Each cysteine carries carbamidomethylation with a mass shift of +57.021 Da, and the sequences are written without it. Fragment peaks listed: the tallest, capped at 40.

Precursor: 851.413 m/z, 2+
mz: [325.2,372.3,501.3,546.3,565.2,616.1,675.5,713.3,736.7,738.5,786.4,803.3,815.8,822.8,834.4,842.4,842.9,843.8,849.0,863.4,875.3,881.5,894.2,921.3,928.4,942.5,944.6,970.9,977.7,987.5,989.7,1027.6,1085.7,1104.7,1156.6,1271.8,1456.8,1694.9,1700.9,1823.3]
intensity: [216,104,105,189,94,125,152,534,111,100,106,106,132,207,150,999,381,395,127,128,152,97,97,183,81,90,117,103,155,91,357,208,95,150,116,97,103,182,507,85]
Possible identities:
1) PNISWDSVQENWVK (confidence 0.99)
Mods: none | Molecular formula: C77H112N20O24 | Observed mass: 1700.811 Da | Order taken from the database: P1-I3, S4-W5, S7-Q9, N11-W12, V13-K14
What each peak is: 546.3 = y4, 675.5 = y5, 989.7 = y8, 1104.7 = y9, 325.2 = b3, 713.3 = b6, 1027.6 = b9, 1156.6 = b10, 1456.8 = b12, 786.4 = y6-NH3, 881.5 = b8-H2O, 803.3 = y6 or y13 2+, 842.4 = p-H2O 2+

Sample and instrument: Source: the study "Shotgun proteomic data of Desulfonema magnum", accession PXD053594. Sample: Desulfonema magnum str. Montpellier. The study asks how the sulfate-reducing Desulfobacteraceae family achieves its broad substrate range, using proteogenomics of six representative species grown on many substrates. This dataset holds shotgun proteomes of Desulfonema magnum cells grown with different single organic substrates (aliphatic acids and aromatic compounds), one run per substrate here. Conditions of this sample: material: cells; medium: phenylacetate; extract: whole-cell lysate, in-solution tryptic digest (shotgun). Protease used: trypsin. The instrument in this experiment was Bruker Daltonics amaZon series. Fragment tolerance: 0.5 m/z.